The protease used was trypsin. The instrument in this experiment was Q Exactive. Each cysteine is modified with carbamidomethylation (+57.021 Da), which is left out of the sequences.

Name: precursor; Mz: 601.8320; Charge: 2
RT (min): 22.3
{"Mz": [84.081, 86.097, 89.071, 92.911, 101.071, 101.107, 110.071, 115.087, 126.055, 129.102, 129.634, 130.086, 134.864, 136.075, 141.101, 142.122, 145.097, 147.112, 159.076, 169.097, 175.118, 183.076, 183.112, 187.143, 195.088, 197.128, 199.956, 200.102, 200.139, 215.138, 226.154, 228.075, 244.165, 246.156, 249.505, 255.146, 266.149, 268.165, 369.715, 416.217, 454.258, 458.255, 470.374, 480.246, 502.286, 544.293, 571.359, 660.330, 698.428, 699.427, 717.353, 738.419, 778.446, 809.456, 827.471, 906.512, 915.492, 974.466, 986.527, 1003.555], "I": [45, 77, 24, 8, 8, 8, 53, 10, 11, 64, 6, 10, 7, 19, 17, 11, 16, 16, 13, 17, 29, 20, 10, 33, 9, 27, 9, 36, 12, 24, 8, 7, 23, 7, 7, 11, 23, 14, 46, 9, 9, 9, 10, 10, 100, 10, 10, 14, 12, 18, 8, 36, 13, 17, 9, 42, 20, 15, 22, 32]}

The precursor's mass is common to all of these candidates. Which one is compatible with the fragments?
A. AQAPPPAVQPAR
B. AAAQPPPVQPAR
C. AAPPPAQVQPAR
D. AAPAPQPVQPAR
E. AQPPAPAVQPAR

Option E, AQPPAPAVQPAR. Ion types: b and y; matched: 7 for A, 2 for B, 2 for C, 2 for D and 9 for E.

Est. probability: 99%
Marked peaks:
| m/z | ion |
|---|---|
| 101.07 | Q immonium |
| 175.12 | y_1 |
| 183.08 | b_2-NH3 |
| 200.10 | b_2 |
| 246.16 | y_2 |
| 266.15 | PPA internal |
| 268.17 | PAV internal |
| 369.72 | y_7++ |
| 502.29 | y_10++ |
| 738.42 | y_7 |
| 809.46 | y_8 |
| 906.51 | y_9 |
| 1003.56 | y_10 |